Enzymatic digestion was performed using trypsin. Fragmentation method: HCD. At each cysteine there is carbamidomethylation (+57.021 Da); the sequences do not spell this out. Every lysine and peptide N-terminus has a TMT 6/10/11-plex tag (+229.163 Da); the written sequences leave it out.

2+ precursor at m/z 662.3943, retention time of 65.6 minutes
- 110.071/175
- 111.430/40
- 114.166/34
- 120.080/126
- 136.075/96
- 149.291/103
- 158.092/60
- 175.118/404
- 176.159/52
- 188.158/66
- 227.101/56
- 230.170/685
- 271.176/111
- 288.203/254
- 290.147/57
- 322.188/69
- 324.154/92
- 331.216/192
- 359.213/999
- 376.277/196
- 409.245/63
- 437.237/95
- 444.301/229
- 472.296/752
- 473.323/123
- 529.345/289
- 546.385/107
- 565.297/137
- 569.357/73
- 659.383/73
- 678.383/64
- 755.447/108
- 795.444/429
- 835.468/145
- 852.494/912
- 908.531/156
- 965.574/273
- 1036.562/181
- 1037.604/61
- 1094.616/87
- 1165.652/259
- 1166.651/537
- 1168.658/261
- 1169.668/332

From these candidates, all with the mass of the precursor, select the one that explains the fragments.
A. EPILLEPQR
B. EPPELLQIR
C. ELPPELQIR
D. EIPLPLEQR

Answer C: ELPPELQIR. Matching b and y ions: 5 for A, 7 for B, 10 for C and 7 for D.

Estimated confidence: 0.99
Peak identities:
175.12 y(1)
288.20 y(2)
529.35 y(4)
755.45 y(6)
852.49 y(7)
965.57 y(8)
359.21 b(1)
472.30 b(2)
795.44 b(5)
908.53 b(6)
158.09 y(1)-NH3
271.18 y(2)-NH3
835.47 y(7)-NH3
331.22 a(1)
444.30 a(2)
227.10 internal PE
324.15 internal PPE
437.24 internal LPPE
565.30 internal PPELQ
678.38 internal PPELQI
230.17 whole tag